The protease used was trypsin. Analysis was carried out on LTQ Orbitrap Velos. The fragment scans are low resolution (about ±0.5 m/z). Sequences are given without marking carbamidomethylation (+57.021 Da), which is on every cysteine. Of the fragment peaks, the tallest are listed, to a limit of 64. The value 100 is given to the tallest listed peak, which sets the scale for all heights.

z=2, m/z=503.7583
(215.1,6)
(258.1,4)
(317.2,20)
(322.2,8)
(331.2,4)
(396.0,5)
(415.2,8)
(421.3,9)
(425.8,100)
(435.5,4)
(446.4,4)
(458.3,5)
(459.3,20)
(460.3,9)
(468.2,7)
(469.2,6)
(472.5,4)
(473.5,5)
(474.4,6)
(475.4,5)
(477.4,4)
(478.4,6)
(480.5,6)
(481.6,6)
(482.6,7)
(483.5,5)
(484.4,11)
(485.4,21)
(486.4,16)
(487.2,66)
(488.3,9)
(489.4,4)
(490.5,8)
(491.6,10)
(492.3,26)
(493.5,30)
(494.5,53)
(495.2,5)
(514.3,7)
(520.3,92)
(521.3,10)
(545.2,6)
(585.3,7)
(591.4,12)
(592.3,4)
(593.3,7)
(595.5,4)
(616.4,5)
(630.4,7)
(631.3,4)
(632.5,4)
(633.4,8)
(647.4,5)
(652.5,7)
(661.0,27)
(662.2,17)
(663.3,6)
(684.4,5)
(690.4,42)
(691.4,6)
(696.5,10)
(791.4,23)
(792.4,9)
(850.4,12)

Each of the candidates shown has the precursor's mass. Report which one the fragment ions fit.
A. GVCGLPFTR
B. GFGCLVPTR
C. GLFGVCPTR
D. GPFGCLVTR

Pick A, GVCGLPFTR.

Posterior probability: 99%
Identified fragments: y4 at 520.3, y5 at 633.4, y6 at 690.4, y7 at 850.4, y7++ at 425.8, b5 at 487.2, y2-H2O at 258.1, y5-NH3 at 616.4, a5 at 459.3, b3 or y5++ at 317.2, p-H2O++ at 494.5, b5 isotope at 488.3, y4 isotope at 521.3, y6 isotope at 691.4